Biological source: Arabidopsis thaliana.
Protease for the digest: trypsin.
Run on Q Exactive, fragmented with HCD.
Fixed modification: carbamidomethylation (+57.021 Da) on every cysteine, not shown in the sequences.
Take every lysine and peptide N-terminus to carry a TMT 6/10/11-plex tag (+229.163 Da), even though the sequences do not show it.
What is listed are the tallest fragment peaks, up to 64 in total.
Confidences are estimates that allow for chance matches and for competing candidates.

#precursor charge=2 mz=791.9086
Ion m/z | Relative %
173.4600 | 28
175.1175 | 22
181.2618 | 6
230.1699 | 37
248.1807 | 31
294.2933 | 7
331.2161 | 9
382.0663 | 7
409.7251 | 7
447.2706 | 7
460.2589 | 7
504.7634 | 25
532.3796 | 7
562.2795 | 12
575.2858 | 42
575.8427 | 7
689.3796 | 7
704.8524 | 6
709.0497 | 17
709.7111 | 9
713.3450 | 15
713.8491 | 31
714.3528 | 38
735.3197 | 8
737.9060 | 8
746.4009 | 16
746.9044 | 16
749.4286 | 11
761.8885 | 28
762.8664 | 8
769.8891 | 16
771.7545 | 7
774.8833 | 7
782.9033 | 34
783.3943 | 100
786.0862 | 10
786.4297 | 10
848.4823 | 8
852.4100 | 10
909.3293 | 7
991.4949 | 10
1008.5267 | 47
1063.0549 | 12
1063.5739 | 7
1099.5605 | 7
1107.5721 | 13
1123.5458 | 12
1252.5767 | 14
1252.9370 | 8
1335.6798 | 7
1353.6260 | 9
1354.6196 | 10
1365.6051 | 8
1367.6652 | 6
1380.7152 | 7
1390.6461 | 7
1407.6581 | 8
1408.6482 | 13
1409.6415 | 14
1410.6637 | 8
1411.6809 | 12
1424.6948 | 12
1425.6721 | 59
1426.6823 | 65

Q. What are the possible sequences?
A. TEDCVGCKR
Chance of being right: 99%

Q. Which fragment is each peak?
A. 175.1175 -> y1; 230.1699 -> tag ion; 331.2161 -> b1; 460.2589 -> b2; 504.7634 -> y6^2; 532.3796 -> y2; 562.2795 -> y7^2; 575.2858 -> b3; 704.8524 -> b8^2; 735.3197 -> b4; 749.4286 -> y4; 782.9033 -> precursor-H2O^2; 783.3943 -> precursor-NH3^2; 848.4823 -> y5; 991.4949 -> y6-NH3; 1008.5267 -> y6; 1123.5458 -> y7; 1252.5767 -> y8

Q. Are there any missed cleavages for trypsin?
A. 1, located after K8.

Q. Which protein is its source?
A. Photosystem I iron-sulfur center (psaC, P62090), residues 45 to 53.